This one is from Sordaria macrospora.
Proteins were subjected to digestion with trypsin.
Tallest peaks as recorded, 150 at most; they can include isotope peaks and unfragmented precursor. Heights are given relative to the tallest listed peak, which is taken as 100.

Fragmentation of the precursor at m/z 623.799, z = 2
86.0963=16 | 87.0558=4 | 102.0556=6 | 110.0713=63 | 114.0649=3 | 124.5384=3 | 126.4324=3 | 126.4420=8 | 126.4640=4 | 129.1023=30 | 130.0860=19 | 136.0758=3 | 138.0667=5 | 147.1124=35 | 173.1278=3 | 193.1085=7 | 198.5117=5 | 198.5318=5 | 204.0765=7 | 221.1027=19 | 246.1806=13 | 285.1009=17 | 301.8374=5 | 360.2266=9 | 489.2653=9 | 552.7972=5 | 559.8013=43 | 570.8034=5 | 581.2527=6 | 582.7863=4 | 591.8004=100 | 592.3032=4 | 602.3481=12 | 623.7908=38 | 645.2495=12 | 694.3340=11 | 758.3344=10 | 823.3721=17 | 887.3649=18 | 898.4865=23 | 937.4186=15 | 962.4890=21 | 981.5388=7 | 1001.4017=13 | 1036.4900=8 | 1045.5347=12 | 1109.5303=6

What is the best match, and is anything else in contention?
HM(ox)NM(ox)VLENVK 0.99

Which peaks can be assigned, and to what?
- 86.0963: imm L/I
- 87.0558: imm N
- 102.0556: imm E
- 110.0713: imm H
- 129.1023: y1-H2O
- 130.0860: y1-NH3
- 147.1124: y1
- 221.1027: b2-CH4SO
- 246.1806: y2
- 285.1009: b2
- 360.2266: y3
- 489.2653: y4
- 581.2527: b5-CH4SO
- 591.8004: prec-CH4SO++
- 592.3032: prec-CH4SO++ iso1
- 602.3481: y5
- 645.2495: b5
- 694.3340: b6-CH4SO
- 758.3344: b6
- 823.3721: b7-CH4SO
- 887.3649: b7
- 937.4186: b8-CH4SO
- 962.4890: y8
- 1001.4017: b8
- 1036.4900: b9-CH4SO
- 1045.5347: y9-CH4SO
- 1109.5303: y9

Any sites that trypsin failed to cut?
No site was missed.